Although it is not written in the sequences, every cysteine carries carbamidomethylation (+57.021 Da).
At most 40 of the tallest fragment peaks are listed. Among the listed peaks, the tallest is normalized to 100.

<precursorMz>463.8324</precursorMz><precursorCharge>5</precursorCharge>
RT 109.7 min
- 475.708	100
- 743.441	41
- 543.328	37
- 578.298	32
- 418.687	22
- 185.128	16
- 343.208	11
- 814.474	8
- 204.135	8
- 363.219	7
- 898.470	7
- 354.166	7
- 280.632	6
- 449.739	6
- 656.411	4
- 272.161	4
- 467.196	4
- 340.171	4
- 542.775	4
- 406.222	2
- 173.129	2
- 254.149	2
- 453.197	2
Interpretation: HIGHDFENPLAWSHNKVEGK
Probability: 90%
Modifications: none
Formula: C104H151N31O30
Calculated monoisotopic mass: 2314.1243 Da
Precursor error: +0.6 ppm
Bond coverage: 9 of 19
Protein match: Chaperone protein HtpG (htpG, Q88FB9)
Protein positions: 258-277
Protein's organism: Pseudomonas putida
Order not shown by the fragments: H1-D5, P9-L10, H14-E18, G19-K20
Labelled peaks:
475.708 → b8++
578.298 → y10++
418.687 → b7++
204.135 → y2
898.470 → y8
354.166 → b6++
280.632 → b5++
449.739 → y8++
272.161 → y5-NH3++
467.196 → b8-NH3++
542.775 → y9++
406.222 → y7++
Probable co-eluting peptide: LASLSLPAR/2 at m/z 464.29, with b2 185.128, y3 343.208, y6 656.411, y7 743.441, y8 814.474

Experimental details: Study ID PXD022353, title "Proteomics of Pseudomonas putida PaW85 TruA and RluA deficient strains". Sample from Pseudomonas putida KT2440. Experimental condition: strain: PaW85 (KT2440 isogenic); material: whole cells; genotype: wild type; medium: M9 glucose + casamino acids; time: mid-log phase. The protease used was trypsin. The instrument was LTQ Orbitrap XL.